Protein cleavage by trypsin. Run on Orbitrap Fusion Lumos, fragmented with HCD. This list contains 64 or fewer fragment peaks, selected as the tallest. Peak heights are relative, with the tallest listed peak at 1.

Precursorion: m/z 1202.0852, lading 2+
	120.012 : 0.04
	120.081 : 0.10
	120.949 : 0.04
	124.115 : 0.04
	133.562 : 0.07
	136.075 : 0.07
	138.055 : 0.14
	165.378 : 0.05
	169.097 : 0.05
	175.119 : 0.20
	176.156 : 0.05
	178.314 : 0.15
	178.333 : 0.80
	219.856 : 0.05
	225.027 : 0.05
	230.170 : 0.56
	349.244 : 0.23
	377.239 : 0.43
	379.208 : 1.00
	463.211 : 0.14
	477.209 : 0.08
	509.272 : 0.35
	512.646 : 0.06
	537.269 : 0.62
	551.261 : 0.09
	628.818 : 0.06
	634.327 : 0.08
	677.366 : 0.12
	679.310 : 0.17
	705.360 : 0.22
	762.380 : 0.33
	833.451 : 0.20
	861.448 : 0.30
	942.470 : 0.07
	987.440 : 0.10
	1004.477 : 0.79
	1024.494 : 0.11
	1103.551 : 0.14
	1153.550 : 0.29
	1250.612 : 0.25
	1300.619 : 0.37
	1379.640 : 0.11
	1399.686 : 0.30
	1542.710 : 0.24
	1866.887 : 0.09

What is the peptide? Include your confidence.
{"[TMT6plex]-FC[Carbamidomethyl]PAGVYEFVPVEQGDGFR": 0.99}

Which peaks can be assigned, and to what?
immonium F = 120.08, immonium Y = 136.08, int. PA = 169.10, y1 = 175.12, cleaved tag = 230.17, a1 = 349.24, b1 = 377.24, y3 = 379.21, y4-NH3 = 477.21, a2 = 509.27, b2 = 537.27, y5 = 551.26, b3 = 634.33, a4 = 677.37, y6 = 679.31, b4 = 705.36, b5 = 762.38, a6 = 833.45, b6 = 861.45, y9-NH3 = 987.44, y9 = 1004.48, b7 = 1024.49, y10 = 1103.55, b8 = 1153.55, y11 = 1250.61, b9 = 1300.62, y12 = 1379.64, b10 = 1399.69, y13 = 1542.71, y17 = 1866.89

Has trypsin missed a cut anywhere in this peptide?
Missed sites: 0.

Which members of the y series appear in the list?
y1, y3, y5, y6, y9, y10, y11, y12, y13 and y17.

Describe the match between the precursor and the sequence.
The theoretical m/z is 1202.0857, which gives an error of -0.4 ppm.